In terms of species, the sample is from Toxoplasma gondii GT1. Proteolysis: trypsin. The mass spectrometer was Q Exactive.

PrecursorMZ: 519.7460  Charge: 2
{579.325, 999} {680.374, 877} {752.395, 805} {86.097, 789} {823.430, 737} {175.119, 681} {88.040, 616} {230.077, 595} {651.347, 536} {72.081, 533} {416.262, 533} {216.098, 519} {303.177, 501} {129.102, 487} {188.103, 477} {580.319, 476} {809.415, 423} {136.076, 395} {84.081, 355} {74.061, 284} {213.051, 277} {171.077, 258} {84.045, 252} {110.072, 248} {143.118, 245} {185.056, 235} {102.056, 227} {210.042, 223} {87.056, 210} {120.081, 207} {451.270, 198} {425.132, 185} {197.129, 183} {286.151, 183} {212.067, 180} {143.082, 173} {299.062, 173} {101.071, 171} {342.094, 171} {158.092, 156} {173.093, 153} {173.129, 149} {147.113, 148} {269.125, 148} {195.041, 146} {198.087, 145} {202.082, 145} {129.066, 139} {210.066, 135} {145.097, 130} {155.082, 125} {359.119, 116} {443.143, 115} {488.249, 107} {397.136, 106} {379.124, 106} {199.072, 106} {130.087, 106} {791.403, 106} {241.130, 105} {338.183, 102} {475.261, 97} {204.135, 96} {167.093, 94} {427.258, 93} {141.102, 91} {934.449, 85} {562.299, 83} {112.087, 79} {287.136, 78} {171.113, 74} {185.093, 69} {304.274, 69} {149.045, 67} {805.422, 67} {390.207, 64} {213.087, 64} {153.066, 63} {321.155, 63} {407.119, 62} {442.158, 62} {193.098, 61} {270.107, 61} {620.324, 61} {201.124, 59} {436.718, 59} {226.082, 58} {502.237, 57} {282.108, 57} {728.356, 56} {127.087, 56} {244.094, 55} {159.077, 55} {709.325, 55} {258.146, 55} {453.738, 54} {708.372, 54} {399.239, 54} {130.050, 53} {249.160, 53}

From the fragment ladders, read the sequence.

Precursor m/z 519.7460, charge 2+, neutral mass 1037.477 Da.

In the y series, reading runs from the C-terminus and begins at water plus a proton (19.018):
y1 175.119: +156.101 = R
y2 303.177: +128.058 = Q
y3 416.262: +113.085 = L/I
y4 579.325: +163.063 = Y
y5 680.374: +101.049 = T
y6 809.415: +129.041 = E
Step from the final y ion to the whole peptide (MH+): 229.07 = a gap (could be D + N, in either order)

b series, N-terminal residue first, counted from a proton (1.007):
b2 230.077: +229.070 = a gap (could be D + N, in either order)
b3 359.119: +129.042 = E

Sequence with mass gaps: (229.070 Da)ETYLQR. Leu and Ile weigh the same, so both are written L.

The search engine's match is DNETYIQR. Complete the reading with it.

- DN: calculated 229.070, observed 229.070
Calculated mass 1037.478 Da; observed 1037.477 Da.

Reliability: near certain, 99%
Peak assignments: 74.061 imm T; 84.045 imm E-H2O; 86.097 imm L/I; 87.056 imm N; 88.040 a1; 101.071 imm Q; 102.056 imm E; 112.087 imm R-NH3; 136.076 imm Y; 158.092 y1-NH3; 175.119 y1; 202.082 a2; 212.067 b2-H2O; 213.051 b2-NH3; 230.077 b2; 286.151 y2-NH3; 303.177 y2; 342.094 b3-NH3; 359.119 b3; 399.239 y3-NH3; 416.262 y3; 442.158 b4-H2O; 443.143 b4-NH3; 562.299 y4-NH3; 579.325 y4; 680.374 y5; 791.403 y6-H2O; 809.415 y6
Likely interfering peptide: NTATAEIYR, 2+, precursor 519.77. Ions: 216.098 b2; 287.136 b3; 338.183 y2; 451.270 y3; 651.347 y5; 752.395 y6; 823.430 y7